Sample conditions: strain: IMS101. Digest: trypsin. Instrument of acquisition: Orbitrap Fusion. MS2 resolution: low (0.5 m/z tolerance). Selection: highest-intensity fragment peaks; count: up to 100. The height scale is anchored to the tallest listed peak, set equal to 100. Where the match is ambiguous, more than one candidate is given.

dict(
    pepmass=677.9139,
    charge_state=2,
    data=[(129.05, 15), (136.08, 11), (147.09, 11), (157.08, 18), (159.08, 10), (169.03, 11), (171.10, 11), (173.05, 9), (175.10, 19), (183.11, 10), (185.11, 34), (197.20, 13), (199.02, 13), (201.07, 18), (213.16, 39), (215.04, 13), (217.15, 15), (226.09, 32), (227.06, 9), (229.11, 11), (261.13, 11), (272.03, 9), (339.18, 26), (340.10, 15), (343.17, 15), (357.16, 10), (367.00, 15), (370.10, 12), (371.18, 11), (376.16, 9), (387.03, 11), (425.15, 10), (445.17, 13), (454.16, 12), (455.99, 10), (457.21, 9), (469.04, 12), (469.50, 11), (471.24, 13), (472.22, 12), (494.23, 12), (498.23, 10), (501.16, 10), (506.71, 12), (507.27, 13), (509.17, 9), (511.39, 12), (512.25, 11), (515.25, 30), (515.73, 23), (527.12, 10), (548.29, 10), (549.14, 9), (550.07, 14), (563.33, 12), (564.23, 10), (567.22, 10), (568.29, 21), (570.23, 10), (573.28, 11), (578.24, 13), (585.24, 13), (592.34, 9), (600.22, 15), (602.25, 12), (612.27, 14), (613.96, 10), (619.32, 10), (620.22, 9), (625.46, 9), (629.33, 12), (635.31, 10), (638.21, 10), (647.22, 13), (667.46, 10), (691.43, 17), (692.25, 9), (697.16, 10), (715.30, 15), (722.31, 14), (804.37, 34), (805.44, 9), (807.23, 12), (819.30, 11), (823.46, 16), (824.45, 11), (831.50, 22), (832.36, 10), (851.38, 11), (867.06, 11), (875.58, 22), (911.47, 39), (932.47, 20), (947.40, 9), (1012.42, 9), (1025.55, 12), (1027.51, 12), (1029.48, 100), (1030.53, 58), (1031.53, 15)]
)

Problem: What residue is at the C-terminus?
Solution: Arginine, R.

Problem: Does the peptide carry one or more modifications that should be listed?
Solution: No.

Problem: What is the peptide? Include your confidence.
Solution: VLIPQLQQLFR (99%)

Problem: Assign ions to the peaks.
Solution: 1029.48 [y8]; 1030.53 [y8 isotope]; 213.16 [b2]; 804.37 [y6]; 185.11 [a2]; 515.25 [y8++]; 932.47 [y7]; 175.10 [y1]; 157.08 [y1-H2O]; 691.43 [y5]; 563.33 [y4]; 692.25 [y5 isotope]; 805.44 [y6 isotope]

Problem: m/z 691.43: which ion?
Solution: m/z 691.43 is due to y5, that is, the last 5 residues (QQLFR), charge 1+.